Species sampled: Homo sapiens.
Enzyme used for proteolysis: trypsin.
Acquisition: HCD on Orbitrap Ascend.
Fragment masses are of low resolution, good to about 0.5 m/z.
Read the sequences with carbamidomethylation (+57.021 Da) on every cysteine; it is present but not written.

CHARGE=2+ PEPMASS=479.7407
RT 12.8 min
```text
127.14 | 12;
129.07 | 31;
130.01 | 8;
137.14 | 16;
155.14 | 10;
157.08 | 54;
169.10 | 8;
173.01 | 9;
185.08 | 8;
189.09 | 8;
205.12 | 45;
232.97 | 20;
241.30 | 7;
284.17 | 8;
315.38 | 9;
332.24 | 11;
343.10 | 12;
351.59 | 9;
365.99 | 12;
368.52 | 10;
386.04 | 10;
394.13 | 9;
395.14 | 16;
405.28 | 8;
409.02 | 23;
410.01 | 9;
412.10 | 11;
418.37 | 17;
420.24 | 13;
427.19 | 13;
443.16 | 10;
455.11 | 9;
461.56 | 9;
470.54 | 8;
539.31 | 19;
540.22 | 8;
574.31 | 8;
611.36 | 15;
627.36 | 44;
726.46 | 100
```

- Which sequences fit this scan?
  TMVSQQEK[Label:13C(6)15N(2)]
Conf.: 99%

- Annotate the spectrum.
  726.46 = y6, 205.12 = a2, 627.36 = y5, 232.97 = b2, 137.14 = y1-H2O, 395.14 = y3-NH3, 412.10 = y3, 332.24 = b3, 155.14 = y1, 284.17 = y2

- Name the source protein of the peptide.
  ATP-binding cassette sub-family D member 3 (ABCD3, P28288), residues 409 to 416.

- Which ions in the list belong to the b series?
  b2 and b3.